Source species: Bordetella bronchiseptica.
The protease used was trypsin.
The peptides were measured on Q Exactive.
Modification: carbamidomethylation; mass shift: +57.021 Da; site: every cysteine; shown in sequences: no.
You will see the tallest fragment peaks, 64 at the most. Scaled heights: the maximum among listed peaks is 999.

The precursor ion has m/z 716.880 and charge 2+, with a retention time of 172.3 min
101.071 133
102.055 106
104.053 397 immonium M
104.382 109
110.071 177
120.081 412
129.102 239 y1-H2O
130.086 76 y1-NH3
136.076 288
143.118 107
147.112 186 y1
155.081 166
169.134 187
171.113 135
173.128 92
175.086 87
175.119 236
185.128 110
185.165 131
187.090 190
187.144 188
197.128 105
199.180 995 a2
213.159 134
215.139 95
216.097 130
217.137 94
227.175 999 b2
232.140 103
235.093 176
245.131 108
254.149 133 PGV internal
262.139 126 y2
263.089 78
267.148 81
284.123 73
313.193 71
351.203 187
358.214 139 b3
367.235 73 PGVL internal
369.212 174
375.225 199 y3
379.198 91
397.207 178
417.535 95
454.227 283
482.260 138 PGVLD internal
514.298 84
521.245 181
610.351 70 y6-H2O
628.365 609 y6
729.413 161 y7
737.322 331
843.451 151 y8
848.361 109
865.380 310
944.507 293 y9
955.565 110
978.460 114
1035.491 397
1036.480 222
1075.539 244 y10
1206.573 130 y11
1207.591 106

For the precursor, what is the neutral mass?
1431.745 Da, from (m/z − 1.00728) × 2.

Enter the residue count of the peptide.
It has 13 residues.

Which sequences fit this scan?
1. LLMMTNTPGVLDK (99%)

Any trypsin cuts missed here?
No, none.

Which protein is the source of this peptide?
Acetylglutamate kinase (argB, Q7WEW1), residues 216 to 228.

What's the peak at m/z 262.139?
That peak, m/z 262.139, is y2: the last 2 residues (DK), charge 1+.